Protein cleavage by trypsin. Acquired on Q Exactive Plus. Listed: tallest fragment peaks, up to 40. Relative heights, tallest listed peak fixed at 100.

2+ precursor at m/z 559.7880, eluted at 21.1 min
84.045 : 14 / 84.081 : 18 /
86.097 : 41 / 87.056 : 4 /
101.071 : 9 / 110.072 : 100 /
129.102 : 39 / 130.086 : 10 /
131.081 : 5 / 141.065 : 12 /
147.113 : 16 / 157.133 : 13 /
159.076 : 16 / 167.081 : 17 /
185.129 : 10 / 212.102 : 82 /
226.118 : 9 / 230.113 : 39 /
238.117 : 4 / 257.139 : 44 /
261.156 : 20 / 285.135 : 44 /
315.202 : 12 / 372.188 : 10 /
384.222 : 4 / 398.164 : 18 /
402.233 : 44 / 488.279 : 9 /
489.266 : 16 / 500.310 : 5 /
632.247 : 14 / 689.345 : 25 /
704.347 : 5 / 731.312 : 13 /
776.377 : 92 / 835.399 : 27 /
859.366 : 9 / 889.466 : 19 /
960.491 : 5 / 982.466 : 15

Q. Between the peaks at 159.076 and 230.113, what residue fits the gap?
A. gap=71.037; residue=alanine (A); residue mass=71.037

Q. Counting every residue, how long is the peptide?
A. It contains 12 residues.

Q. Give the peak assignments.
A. 147.113 y1, 402.233 y4, 489.266 y5, 689.345 y7, 776.377 y8, 889.466 y9, 960.491 y10, 159.076 b2, 230.113 b3, 129.102 y1-H2O, 130.086 y1-NH3, 384.222 y4-H2O, 141.065 b2-H2O, 212.102 b3-H2O, 131.081 a2, 157.133 int. AL-CO, 185.129 int. AL, 84.045 immonium E-H2O, 84.081 immonium K-NH3, 86.097 immonium L/I

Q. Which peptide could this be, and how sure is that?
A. ASALSEASPSAK - confident, 99%
Probably co-isolated: HFMSEVQNK [z=2] - 261.156 y2, 285.135 b2, 488.279 y4, 632.247 b5, 731.312 b6, 835.399 y7, 982.466 y8